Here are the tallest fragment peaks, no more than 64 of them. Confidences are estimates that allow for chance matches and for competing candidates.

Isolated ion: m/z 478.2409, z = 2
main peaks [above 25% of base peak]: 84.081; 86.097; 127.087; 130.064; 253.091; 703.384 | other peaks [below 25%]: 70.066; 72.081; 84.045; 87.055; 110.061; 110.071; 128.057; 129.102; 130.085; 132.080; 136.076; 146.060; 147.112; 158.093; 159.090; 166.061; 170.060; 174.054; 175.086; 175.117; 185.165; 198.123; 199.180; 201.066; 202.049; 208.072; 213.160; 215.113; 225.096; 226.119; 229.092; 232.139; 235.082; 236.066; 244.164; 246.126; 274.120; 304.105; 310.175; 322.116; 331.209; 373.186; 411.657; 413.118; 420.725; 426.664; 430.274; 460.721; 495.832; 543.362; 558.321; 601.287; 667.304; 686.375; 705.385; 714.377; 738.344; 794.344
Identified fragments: 175.12 (y1 +R); 232.14 (y2 +G); 331.21 (y3 +V); 430.27 (y4 +V); 543.36 (y5 +I); 703.38 (y6 +C[+57.0215]); 420.73 (y7++ +H); 253.09 (b2 +DH); 413.12 (b3 +C[+57.0215]); 158.09 (y1-NH3); 215.11 (y2-NH3); 235.08 (b2-H2O); 225.10 (a2); 373.19 (int. C[+57.0215]IV); 72.08 (immonium V); 86.10 (immonium L/I); 110.07 (immonium H)
Suggested sequence: DHC[+57.0215]IVVGR
Conf.: 99%
Other candidates: n/a
Calculated monoisotopic mass: 954.4705 Da | Bond coverage: 7 of 7 | Taxon: Saccharomyces cerevisiae | Precursor neutral mass: 954.467 Da | Residues whose order the peaks leave open: none

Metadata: Derived from Saccharomyces cerevisiae. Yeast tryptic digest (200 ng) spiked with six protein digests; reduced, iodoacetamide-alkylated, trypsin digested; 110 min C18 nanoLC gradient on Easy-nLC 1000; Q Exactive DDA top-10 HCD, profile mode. Recorded for this sample: strain: S288c (ATCC 204508); material: tryptic digest of whole cells with spiked-in protein digests; spike-in mixture: sample 1. Peptides were produced with trypsin as the protease. Spectra were recorded on Q Exactive using HCD fragmentation.